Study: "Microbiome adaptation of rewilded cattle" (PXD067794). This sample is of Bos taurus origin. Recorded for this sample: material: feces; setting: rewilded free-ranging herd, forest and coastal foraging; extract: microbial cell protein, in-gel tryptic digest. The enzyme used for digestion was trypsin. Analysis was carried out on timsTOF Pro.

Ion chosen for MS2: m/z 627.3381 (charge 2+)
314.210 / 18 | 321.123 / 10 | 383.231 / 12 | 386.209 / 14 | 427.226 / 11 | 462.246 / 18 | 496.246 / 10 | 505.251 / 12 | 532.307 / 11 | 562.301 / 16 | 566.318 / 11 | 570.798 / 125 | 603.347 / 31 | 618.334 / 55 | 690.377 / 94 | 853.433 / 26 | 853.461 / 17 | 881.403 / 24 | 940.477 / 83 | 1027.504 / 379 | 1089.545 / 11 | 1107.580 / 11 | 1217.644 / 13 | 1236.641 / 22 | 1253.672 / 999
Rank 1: LLSSYSAKQEK - very high
Formula: C55H92N14O19
Explained intensity: 93%
Cleavages seen: 8 of 10
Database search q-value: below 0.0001
Taxon: Bos taurus
Measured neutral mass: 1252.662 Da
Interpreted peaks: [(532.31, "y4"), (603.35, "y5"), (690.38, "y6"), (853.43, "y7"), (427.23, "y7++"), (940.48, "y8"), (1027.50, "y9"), (570.80, "y10++"), (314.21, "b3"), (1107.58, "b10"), (386.21, "y3-H2O"), (505.25, "y9-H2O++"), (383.23, "b4-H2O"), (1089.55, "b10-H2O"), (618.33, "parent-H2O++"), (1253.67, "parent")]